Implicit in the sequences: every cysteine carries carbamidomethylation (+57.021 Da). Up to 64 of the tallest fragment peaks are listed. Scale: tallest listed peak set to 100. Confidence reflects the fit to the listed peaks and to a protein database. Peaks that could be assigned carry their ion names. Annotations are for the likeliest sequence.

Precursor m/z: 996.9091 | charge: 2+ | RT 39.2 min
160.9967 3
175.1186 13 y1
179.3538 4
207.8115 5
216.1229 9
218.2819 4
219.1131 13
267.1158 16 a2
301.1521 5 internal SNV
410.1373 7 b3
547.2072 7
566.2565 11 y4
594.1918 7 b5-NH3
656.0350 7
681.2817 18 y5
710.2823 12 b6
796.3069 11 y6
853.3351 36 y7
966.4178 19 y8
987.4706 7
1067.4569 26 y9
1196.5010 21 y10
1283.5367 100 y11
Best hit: YMDSNVSETLGDDEFDR
Reliability: almost certain
Modified residues: none
Molecular formula: C82H121N21O35S
Theoretical neutral mass: 1991.8055 Da
Mass error: -0.9 ppm
Share of listed intensity explained: 84%
Cleavages seen: 10 of 16
Order not shown by the fragments: Y1-D3, S4-V6, E14-D16

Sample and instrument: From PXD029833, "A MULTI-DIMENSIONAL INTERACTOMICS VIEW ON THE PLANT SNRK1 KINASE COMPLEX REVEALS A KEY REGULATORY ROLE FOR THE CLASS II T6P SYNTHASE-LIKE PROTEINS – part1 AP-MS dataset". In terms of species, the sample is from Arabidopsis thaliana. Digested with trypsin.